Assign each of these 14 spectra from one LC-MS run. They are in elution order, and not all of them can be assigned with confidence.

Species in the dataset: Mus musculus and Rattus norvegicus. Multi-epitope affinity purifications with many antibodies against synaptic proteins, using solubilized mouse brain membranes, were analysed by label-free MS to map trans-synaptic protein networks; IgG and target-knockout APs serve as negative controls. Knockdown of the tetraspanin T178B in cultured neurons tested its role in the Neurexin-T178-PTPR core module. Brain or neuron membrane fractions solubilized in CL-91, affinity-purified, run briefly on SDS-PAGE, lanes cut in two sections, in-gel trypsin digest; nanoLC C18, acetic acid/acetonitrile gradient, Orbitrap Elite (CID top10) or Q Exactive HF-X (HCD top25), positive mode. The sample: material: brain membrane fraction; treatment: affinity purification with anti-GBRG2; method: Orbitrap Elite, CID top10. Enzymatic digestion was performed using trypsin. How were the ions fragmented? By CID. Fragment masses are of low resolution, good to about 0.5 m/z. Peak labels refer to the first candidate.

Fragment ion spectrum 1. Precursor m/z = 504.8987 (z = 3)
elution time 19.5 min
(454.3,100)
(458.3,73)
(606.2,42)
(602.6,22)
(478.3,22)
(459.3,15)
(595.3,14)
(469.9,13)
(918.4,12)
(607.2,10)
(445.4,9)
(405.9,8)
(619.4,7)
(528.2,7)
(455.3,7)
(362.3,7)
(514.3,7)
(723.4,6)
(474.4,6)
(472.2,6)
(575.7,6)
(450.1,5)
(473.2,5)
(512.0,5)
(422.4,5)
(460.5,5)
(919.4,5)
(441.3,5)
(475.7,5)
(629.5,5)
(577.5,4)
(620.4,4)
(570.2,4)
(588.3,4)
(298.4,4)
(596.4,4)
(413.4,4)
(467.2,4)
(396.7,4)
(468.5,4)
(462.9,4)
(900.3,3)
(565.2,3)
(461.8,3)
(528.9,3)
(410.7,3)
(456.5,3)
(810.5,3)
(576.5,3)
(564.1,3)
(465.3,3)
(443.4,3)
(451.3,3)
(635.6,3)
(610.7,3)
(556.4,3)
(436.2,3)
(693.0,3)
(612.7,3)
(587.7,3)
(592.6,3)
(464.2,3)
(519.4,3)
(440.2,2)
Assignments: y4+ 458.3; y5+ +H 595.3; y7+ +GA 723.4; y8+ +S 810.5; y9++ +P 454.3; y11++ +KD 575.7; b5+ 606.2; b9+ 918.4; y4-H2O+ 440.2; y9-H2O++ 445.4; y4+ iso1 459.3; y5+ iso1 596.4; b5+ iso1 607.2; b9+ iso1 919.4
Putative IDs:
#1 [Formyl]-SC[Carbamidomethyl]SKDPSGAHPSVR (80%)
#2 S[Formyl]C[Carbamidomethyl]SKDPSGAHPSVR (10%)
The doubt is over which residue is modified.
Measured neutral mass: 1511.674 Da

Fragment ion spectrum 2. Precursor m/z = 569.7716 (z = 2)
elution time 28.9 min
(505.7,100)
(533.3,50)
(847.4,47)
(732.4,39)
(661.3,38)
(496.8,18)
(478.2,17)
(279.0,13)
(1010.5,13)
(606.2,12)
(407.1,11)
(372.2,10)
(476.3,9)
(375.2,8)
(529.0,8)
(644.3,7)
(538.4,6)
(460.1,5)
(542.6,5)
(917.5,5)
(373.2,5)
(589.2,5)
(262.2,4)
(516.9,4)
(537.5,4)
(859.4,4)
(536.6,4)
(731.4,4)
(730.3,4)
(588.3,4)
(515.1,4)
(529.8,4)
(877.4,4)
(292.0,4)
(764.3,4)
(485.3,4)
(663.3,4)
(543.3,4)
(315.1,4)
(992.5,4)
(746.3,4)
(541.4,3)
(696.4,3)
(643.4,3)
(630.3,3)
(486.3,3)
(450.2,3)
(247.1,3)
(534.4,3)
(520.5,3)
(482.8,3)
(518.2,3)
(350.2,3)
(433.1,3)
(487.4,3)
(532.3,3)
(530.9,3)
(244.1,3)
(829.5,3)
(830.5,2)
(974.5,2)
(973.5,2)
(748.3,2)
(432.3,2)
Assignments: y2+ +S[Formyl]K 262.2; y3+ +L 375.2; y4+ +T 476.3; y5+ +G 533.3; y6+ +Q 661.3; y7+ +A 732.4; y8+ +D 847.4; y9+ +Y 1010.5; y9++ 505.7; b3+ +GAY 292.0; b4+ +D 407.1; b5+ +A 478.2; b6+ +Q 606.2; b7+ +G 663.3; b8+ +T 764.3; b9+ +L 877.4; y2-H2O+ 244.1; y6-H2O+ 643.4; y6-NH3+ 644.3; y9-H2O++ 496.8; b5-H2O+ 460.1; b6-H2O+ 588.3; b6-NH3+ 589.2; b8-H2O+ 746.3; b9-H2O+ 859.4; b10-H2O+ 974.5; y5+ iso1 534.4
Putative IDs:
#1 GAYDAQGTLS[Formyl]K (90%)
Modifications: formylation on S10 | Precursor error: -1.4 ppm | Measured neutral mass: 1137.529 Da

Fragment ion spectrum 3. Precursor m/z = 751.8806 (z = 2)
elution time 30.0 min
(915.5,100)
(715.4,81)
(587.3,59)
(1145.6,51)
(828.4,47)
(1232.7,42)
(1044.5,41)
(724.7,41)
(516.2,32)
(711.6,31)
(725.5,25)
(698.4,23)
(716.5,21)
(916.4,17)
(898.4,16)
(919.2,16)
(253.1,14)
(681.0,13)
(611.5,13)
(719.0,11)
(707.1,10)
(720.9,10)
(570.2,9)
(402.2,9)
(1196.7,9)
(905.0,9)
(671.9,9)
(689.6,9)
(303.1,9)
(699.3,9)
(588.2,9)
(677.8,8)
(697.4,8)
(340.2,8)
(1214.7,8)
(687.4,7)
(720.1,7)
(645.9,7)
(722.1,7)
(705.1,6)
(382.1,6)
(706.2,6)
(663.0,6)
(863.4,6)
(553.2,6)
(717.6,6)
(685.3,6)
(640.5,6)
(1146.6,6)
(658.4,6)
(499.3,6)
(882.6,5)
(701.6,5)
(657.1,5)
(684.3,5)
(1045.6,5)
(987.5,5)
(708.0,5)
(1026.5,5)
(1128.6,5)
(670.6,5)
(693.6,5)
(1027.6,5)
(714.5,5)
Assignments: y2+ +QR 303.1; y3+ +V 402.2; y4+ +N 516.2; y5+ +A 587.3; y6+ +Q 715.4; y7+ +L 828.4; y8+ +S 915.5; y9+ +E 1044.5; y10+ +T 1145.6; y11+ +S 1232.7; y12++ +K 681.0; b5+ 588.2; b9+ 987.5; y4-NH3+ 499.3; y6-NH3+ 698.4; y9-H2O+ 1026.5; y10-NH3+ 1128.6; y11-H2O+ 1214.7; y12-H2O++ 671.9; b2-H2O+ 253.1; b3-H2O+ 340.2; b5-H2O+ or y5-NH3+ 570.2; b8-H2O+ or y8-NH3+ 898.4; y6-NH3+ iso1 699.3; y6+ iso1 716.5; y9+ iso1 1045.6; y10+ iso1 1146.6
Putative IDs:
#1 [Formyl]-NKSTESLQANVQR (85%)
#2 NK[Formyl]STESLQANVQR (5%)
The doubt is over which residue is modified.
Modifications: formylation on the N-terminus | Precursor error: -1.2 ppm | Measured neutral mass: 1501.747 Da

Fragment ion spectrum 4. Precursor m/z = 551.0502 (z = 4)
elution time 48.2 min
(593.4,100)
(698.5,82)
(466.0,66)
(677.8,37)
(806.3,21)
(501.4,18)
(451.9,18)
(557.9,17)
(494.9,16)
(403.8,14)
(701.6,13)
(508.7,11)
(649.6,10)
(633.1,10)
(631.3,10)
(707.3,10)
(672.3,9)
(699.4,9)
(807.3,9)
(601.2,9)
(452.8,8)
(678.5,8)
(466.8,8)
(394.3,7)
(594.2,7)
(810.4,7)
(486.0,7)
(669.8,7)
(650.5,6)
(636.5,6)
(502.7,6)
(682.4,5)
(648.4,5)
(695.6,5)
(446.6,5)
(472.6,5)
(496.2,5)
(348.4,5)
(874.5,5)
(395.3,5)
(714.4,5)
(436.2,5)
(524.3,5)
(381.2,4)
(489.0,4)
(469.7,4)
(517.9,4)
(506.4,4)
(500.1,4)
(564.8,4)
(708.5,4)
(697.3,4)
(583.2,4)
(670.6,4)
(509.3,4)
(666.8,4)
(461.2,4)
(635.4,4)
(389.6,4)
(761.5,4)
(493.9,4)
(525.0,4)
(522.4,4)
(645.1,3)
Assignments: y7++ 451.9; y8++ +V 501.4; y9++ +I 557.9; y10++ +A 593.4; y12++ +PL 698.5; y12+++ 466.0; y18+++ 677.8; y19+++ +A 701.6; b5+ 436.2; b7+ +EL 678.5; b8+ +Q 806.3; b8++ 403.8; b12++ 601.2; b10++ or y13+++ 508.7; b8+ iso1 807.3
Putative IDs:
#1 VAAGHELQPLAIVD[Carbamidomethyl]QRPSSR (55%)
Measured neutral mass: 2200.172 Da

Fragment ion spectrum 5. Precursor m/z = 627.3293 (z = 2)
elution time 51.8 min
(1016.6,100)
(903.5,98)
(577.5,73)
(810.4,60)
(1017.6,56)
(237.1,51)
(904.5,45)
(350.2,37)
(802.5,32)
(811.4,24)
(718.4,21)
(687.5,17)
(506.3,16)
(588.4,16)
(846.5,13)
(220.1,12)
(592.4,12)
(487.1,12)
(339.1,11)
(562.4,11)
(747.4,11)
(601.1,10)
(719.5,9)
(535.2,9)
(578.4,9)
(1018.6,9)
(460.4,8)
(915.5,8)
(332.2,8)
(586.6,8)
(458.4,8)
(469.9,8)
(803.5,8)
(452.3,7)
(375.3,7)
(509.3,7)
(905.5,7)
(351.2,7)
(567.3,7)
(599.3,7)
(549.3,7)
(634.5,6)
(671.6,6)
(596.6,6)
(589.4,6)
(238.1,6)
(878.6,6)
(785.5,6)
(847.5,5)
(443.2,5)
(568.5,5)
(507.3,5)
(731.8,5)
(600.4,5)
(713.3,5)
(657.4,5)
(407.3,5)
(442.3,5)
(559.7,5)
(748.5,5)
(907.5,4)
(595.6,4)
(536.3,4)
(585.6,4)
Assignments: y3+ +NAK 332.2; y4+ +Q 460.4; y5+ +K 588.4; y6+ +V 687.5; y7+ +D 802.5; y8+ +L 915.5; y8++ 458.4; b2+ +[Formyl]-FY 339.1; b3+ +L 452.3; b4+ +D 567.3; y4-H2O+ 442.3; y4-NH3+ 443.2; y7-NH3+ 785.5; b4-H2O+ 549.3; y5+ iso1 589.4; y7+ iso1 803.5
Putative IDs:
#1 [Formyl]-FYLDVKQNAK (80%)
Measured neutral mass: 1252.644 Da

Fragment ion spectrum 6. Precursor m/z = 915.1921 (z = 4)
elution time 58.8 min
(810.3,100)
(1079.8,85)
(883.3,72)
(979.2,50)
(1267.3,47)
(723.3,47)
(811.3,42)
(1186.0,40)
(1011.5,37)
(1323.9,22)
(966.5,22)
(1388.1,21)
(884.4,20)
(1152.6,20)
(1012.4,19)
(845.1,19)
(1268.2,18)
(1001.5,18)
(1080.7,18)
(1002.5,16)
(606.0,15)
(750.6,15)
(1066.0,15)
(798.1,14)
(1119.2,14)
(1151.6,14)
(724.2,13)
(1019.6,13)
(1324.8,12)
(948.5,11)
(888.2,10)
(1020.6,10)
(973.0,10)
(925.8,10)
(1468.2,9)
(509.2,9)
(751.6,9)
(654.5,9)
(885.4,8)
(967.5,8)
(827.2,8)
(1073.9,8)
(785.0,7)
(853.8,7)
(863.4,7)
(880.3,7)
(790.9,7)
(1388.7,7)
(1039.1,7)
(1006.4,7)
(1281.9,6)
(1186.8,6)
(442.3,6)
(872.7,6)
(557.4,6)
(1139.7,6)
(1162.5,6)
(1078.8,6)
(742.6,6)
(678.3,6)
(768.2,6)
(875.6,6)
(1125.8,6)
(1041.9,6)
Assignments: y5+ 723.3; y6+ +C[Carbamidomethyl] 883.3; y6++ 442.3; y7+ +Q 1011.5; y11++ 750.6; b12++ 606.0; b13++ +P 654.5; b21++ 1079.8; b23++ +PD 1186.0; b24++ +Y 1267.3; b24+++ 845.1; b25++ +I 1323.9; b26++ +Q 1388.1; b26+++ 925.8; b27++ +C[Carbamidomethyl] 1468.2; b27+++ 979.2; b18-H2O++ 888.2; y5+ iso1 724.2; y6+ iso1 884.4; y7+ iso1 1012.4
Putative IDs:
#1 GLDQALKEGGKLPPPPPPSYDPDYIQC[Carbamidomethyl]PYC[Carbamidomethyl]QR picked at isotope +1 (85%)
Modifications: carbamidomethylation on C27 and carbamidomethylation on C30 | Measured neutral mass: 3656.739 Da (M+1 peak)

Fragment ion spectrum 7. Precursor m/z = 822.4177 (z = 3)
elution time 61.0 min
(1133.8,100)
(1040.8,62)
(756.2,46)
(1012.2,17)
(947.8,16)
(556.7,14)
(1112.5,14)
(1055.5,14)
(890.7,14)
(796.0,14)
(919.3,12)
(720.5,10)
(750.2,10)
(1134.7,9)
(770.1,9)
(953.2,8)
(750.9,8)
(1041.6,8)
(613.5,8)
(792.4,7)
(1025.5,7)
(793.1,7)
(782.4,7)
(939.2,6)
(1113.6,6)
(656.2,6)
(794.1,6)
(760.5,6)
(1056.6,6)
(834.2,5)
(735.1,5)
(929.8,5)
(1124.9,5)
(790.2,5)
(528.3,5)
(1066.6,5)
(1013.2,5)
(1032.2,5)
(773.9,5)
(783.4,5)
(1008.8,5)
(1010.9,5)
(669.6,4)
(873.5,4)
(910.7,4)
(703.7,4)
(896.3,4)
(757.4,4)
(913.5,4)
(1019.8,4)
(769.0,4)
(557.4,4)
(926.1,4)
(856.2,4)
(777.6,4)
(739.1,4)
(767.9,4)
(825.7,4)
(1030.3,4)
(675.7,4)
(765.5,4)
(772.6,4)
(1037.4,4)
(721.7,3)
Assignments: no assignments
Putative IDs: unknown
Measured neutral mass: 2464.231 Da

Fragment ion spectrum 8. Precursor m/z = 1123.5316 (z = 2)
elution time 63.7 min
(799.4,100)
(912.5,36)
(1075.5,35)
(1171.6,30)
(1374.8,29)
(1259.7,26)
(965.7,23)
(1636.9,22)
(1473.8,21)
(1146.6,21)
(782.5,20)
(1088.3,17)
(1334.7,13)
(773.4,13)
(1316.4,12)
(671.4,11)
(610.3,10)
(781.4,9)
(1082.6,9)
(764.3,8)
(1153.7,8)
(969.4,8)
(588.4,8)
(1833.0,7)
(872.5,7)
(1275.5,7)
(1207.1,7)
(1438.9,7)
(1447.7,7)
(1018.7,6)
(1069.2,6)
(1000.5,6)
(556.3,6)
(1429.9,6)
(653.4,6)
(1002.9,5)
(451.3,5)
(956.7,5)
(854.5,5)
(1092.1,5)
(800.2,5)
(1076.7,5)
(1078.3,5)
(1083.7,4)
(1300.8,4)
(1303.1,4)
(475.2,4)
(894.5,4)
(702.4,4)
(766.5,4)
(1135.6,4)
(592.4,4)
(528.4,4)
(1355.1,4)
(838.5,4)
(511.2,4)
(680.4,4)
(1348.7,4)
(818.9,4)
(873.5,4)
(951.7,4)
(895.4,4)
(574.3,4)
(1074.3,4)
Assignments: y4+ 451.3; y5+ +H 588.4; y6+ +N 702.4; y7+ +P 799.4; y8+ +I 912.5; y9+ +Y 1075.5; y10+ +A 1146.6; y11+ +L 1259.7; y12+ +D 1374.8; y13+ +V 1473.8; y14+ +Y 1636.9; y14++ 818.9; y16+ +PV 1833.0; y17++ +P 965.7; b6+ 511.2; b7+ +V 610.3; b8+ +Y 773.4; b9+ +V 872.5; b12+ +DLA 1171.6; b13+ +Y 1334.7; b14+ +I 1447.7; y7-H2O+ 781.4; y7-NH3+ 782.5; y8-H2O+ 894.5; b7-H2O+ 592.4; b9-H2O+ 854.5; b10-H2O+ 969.4; b11-H2O+ 1082.6; b12-H2O+ 1153.7; b14-H2O+ 1429.9; y7+ iso1 800.2; b9+ iso1 873.5; b11-H2O+ iso1 1083.7
Putative IDs:
#1 [Formyl]-GSSGPPVYVDLAYIPNHC[Carbamidomethyl]SGK (45%)
#2 GS[Formyl]SGPPVYVDLAYIPNHC[Carbamidomethyl]SGK (20%)
#3 GSS[Formyl]GPPVYVDLAYIPNHC[Carbamidomethyl]SGK (20%)
The doubt is over which residue is modified.
Source protein: Microtubule-associated protein 1A (Map1a, Q9QYR6) | Taxon: Mus musculus | Measured neutral mass: 2245.049 Da

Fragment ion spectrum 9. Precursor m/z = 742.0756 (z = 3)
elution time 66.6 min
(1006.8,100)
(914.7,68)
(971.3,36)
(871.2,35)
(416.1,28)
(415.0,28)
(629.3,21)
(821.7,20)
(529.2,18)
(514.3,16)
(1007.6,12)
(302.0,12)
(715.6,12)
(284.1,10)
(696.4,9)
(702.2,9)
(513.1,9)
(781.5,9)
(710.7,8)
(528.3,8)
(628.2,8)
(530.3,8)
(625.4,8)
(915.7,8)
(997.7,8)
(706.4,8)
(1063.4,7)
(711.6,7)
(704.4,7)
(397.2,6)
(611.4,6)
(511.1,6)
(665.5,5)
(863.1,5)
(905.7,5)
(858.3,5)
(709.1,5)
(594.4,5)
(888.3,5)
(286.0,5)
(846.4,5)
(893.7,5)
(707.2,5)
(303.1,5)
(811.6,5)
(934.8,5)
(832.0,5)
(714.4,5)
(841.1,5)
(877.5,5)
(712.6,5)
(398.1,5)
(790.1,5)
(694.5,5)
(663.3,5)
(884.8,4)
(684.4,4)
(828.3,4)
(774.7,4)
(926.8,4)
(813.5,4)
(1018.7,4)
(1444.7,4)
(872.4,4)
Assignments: y8+ 1018.7; y11++ +EYT 706.4; y13++ +ET 821.7; y14++ +V 871.2; y15++ +S 914.7; y16++ +L 971.3; y17++ +A 1006.8; y18++ +L 1063.4; b3+ +VLA 284.1; b4+ +L 397.2; b8+ 813.5
Putative IDs:
#1 VLALSVETEYTFPLTEK[Carbamidomethyl]VK (35%)
#2 VLALSVETEYTFPLTE[Carbamidomethyl]KVK (20%)
#3 VLALSVETEYTFPLTEKVK[Carbamidomethyl] (10%)
The doubt is over which residue is modified.
Measured neutral mass: 2223.205 Da

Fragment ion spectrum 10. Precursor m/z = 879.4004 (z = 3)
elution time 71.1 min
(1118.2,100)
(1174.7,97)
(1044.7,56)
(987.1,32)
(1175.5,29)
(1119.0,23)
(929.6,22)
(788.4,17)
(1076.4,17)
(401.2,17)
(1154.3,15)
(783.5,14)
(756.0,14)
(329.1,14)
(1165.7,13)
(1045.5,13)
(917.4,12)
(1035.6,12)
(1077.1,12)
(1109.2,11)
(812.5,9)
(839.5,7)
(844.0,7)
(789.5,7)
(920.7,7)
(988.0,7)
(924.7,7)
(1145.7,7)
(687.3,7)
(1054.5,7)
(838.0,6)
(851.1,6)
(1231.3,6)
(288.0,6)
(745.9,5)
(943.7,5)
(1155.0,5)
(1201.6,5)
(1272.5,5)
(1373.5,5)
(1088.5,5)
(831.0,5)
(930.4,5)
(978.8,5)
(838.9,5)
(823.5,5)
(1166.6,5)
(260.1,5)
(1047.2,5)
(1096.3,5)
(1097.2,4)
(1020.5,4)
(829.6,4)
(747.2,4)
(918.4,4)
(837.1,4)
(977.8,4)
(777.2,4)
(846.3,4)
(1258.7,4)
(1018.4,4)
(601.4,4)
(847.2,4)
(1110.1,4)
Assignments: y7+ 917.4; y11+ 1373.5; y11++ 687.3; b8+ 788.4; b10+ +C[Carbamidomethyl]S 1035.6; b14++ 745.9; b8+ iso1 789.5; y7+ iso1 918.4
Putative IDs:
#1 PVYEGGGQC[Carbamidomethyl]SLDNLQTLC[Carbamidomethyl]TVC[Carbamidomethyl]HK (75%)
Measured neutral mass: 2635.179 Da

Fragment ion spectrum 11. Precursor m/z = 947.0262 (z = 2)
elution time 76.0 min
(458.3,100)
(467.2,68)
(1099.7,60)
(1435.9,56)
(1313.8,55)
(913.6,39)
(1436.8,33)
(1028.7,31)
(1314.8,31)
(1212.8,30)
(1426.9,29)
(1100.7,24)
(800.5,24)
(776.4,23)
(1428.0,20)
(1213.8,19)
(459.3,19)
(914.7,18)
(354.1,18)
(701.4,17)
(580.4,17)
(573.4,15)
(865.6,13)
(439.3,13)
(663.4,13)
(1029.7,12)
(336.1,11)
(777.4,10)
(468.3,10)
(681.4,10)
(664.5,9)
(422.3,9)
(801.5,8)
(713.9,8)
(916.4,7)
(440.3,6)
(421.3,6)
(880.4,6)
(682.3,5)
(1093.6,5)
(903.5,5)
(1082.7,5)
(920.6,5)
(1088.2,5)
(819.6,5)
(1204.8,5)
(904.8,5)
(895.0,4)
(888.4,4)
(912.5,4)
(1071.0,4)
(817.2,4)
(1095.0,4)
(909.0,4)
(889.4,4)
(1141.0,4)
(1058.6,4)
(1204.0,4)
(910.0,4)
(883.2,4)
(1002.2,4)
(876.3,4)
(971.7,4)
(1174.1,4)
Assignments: y4+ 458.3; y5+ +D 573.4; y6+ +K 701.4; y7+ +V 800.5; y8+ +I 913.6; y9+ +D 1028.7; y10+ +A 1099.7; y11+ +L 1212.8; y12+ +T 1313.8; y13+ +I 1426.9; y13++ 713.9; y16++ +PNI 876.3; y17++ +G 904.8; b4+ 354.1; b5+ +I 467.2; b6+ +I 580.4; b7+ +T 681.4; b9+ +LA 865.6; b11+ +DI 1093.6; b14+ +VKD 1435.9; y10-NH3+ 1082.7; b4-H2O+ 336.1; b7-H2O+ 663.4; b8-H2O+ 776.4; a5+ 439.3; y4+ iso1 459.3; b5+ iso1 468.3; b7+ iso1 682.3; y7+ iso1 801.5; y8+ iso1 914.7; y9+ iso1 1029.7; y10+ iso1 1100.7; y11+ iso1 1213.8; y12+ iso1 1314.8; y13+ iso1 1428.0; b14+ iso1 1436.8
Putative IDs:
#1 [Formyl]-GGPNIITLADIVKDPVSR (90%)
Modifications: formylation on the N-terminus | Precursor error: +0.6 ppm | Measured neutral mass: 1892.038 Da

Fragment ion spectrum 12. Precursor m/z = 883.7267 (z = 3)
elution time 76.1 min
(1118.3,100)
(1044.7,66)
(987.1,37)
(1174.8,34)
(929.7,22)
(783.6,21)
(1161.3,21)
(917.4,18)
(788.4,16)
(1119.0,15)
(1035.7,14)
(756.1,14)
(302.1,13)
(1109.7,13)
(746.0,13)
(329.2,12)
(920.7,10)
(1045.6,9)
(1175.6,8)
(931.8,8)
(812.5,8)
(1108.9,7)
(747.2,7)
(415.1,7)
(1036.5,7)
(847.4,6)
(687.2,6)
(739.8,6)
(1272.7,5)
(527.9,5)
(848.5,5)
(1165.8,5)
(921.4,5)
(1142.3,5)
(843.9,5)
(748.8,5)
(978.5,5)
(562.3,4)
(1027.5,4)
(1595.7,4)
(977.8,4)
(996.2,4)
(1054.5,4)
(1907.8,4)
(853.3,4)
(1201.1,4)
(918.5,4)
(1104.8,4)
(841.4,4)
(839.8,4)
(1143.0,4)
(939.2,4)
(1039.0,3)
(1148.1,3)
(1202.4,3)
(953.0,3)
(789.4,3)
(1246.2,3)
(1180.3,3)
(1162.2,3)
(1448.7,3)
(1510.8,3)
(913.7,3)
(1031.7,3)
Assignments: y3+ +GPR 329.2; y8+ 788.4; y9+ +E 917.4; y10+ +H 1054.5; y10++ 527.9; y13++ +TAF 687.2; y14+ +H 1510.8; y14++ 756.1; y15++ +L 812.5; y17++ +SF 929.7; y18++ +D 987.1; y19++ +D 1044.7; y20++ +F 1118.3; y20+++ 746.0; y21++ +L 1174.8; y21+++ 783.6; b2+ +[Formyl]-C[Carbamidomethyl]L 302.1; b3+ +L 415.1; b4+ +F 562.3; b12+ 1448.7; b13+ +F 1595.7; b18++ 1039.0; b20++ +ED 1161.3; y17-H2O++ 920.7; y19-H2O++ 1035.7; y20-H2O++ 1108.9; y9+ iso1 918.5
Putative IDs:
#1 [Formyl]-C[Carbamidomethyl]LLFDDSFLHTAFHEGSAEDGPR (85%)
Modifications: formylation on the N-terminus and carbamidomethylation on C1 | Precursor error: -0.7 ppm | Source protein: Aspartate beta-hydroxylase domain-containing protein 2 (Asphd2, Q80VP9) | Taxon: Mus musculus | Measured neutral mass: 2648.158 Da

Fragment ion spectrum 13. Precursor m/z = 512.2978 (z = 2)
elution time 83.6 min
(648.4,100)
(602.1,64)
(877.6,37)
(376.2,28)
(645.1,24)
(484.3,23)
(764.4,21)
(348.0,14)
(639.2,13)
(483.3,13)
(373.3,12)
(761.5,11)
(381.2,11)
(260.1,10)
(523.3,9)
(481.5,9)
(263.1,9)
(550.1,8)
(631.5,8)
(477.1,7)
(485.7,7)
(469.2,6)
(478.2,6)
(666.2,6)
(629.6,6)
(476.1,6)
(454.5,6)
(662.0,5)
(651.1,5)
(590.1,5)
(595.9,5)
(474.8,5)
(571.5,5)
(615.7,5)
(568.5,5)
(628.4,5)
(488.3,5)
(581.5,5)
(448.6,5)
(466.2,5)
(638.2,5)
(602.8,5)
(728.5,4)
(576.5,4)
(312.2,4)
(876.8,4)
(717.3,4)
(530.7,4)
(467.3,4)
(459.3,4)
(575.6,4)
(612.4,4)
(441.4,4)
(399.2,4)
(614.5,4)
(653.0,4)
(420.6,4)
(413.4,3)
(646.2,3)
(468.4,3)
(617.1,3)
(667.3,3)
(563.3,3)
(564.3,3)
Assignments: y2+ +LK 260.1; y3+ +L 373.3; y5+ +FQ 648.4; y6+ +L 761.5; y6++ 381.2; b2+ +[Formyl]-SF 263.1; b3+ +L 376.2; b4+ +F 523.3; b6+ +QL 764.4; b7+ +L 877.6; y4-H2O+ 483.3; y4-NH3+ 484.3
Putative IDs:
#1 [Formyl]-SFLFQLLK (85%)
Modifications: formylation on the N-terminus | Precursor error: +1.0 ppm | Source protein: Cyclin-dependent kinase 5 (Cdk5, P49615) | Taxon: Mus musculus | Measured neutral mass: 1022.581 Da

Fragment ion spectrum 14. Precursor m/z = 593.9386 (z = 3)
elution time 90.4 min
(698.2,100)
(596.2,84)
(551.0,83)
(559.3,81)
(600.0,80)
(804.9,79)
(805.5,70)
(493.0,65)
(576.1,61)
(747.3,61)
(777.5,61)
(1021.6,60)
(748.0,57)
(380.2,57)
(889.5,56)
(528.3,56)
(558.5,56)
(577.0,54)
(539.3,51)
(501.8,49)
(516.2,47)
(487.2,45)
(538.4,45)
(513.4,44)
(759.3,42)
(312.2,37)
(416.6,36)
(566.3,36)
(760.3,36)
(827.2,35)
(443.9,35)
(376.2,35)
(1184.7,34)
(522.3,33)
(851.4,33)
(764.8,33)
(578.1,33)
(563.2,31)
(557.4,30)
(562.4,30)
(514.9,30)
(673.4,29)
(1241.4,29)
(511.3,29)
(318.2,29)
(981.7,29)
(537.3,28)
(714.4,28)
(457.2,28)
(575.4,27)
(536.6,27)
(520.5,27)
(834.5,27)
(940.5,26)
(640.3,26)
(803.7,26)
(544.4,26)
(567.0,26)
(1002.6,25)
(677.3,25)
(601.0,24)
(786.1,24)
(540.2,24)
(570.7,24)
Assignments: y3+ +SNR 376.2; y4+ +Y 539.3; y5+ +G 596.2; y6+ +Y 759.3; y8+ +NE 1002.6; y8++ 501.8; y9++ +D 559.3; y12++ +SWY 777.5; b8+ 1021.6; b8++ 511.3; b9+ +Y 1184.7; b10+ +G 1241.4; b13++ +YSN 803.7; y4+ iso1 540.2
Putative IDs:
#1 LISWYDNEYGYSNR (90%)
Modifications: none | Precursor error: +2.2 ppm | Measured neutral mass: 1778.794 Da